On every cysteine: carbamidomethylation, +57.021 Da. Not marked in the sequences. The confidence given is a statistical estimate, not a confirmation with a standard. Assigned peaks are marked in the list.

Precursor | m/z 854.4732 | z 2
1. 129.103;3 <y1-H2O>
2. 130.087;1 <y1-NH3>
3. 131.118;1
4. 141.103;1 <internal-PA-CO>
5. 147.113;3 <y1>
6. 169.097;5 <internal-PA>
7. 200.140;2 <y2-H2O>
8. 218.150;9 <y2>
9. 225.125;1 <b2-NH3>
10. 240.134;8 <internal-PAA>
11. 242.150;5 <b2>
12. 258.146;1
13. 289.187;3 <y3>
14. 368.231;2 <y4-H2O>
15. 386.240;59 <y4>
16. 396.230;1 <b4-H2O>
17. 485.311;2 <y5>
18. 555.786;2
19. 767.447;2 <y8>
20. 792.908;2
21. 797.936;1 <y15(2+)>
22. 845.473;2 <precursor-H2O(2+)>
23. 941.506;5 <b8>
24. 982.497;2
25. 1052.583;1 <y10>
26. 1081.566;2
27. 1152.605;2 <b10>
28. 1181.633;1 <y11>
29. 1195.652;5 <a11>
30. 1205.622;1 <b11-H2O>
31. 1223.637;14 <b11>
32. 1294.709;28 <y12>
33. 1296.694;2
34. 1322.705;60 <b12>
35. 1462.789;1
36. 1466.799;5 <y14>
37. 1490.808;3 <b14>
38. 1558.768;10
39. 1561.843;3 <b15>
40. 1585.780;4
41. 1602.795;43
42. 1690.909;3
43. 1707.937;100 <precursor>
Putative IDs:
#1 IQTALEREPNAVPAAK - 99%
Mods: none | Elemental formula: C74H126N22O24 | Theoretical neutral mass: 1706.9315 Da | Precursor error: +0.2 ppm | Intensity explained: 82% | From protein: Acetyltransferase component of pyruvate dehydrogenase complex (SMACR_09047, A0A8S8ZK53) | Location: 168-183 | Species: Sordaria macrospora

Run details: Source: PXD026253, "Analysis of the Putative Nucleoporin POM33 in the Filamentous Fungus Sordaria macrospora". The sample analysed here came from Sordaria macrospora. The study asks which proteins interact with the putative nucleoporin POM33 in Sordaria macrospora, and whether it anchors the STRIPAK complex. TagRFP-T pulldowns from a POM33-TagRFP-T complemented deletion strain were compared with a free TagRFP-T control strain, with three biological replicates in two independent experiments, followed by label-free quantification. For digestion, trypsin was used. Analysis was carried out on Q Exactive HF. The software merged each recognised isotope cluster into one peak at charge 1.